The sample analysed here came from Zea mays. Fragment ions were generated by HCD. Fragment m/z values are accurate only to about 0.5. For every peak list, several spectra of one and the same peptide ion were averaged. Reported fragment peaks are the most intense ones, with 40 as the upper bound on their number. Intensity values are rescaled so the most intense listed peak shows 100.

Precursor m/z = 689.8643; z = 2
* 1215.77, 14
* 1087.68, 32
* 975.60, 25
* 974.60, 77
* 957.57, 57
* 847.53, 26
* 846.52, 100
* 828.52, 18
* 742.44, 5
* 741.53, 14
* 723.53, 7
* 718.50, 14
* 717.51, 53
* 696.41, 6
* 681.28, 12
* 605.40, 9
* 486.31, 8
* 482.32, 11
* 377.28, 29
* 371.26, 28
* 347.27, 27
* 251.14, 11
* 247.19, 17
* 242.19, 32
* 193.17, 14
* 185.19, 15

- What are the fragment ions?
  347.27: y3; 717.51: y7; 846.52: y8; 974.60: y9; 1087.68: y10; 1215.77: y12; 828.52: y8-H2O; 957.57: y9-NH3; 193.17: a2; 377.28: a4; 718.50: y7+i; 847.53: y8+i; 975.60: y9+i

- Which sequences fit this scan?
  YGALQEIDAAISK
How sure: very strong
Alternative assignments: nothing close

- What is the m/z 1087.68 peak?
  Ion: y10. m/z: 1087.68. Corresponds to the last 10 residues (LQEIDAAISK), charge 1+.

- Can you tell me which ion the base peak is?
  The peak at m/z 846.52 comes from y8, that is, the last 8 residues (EIDAAISK), charge 1+.

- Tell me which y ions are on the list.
  y3, y7, y8, y9, y10 and y12.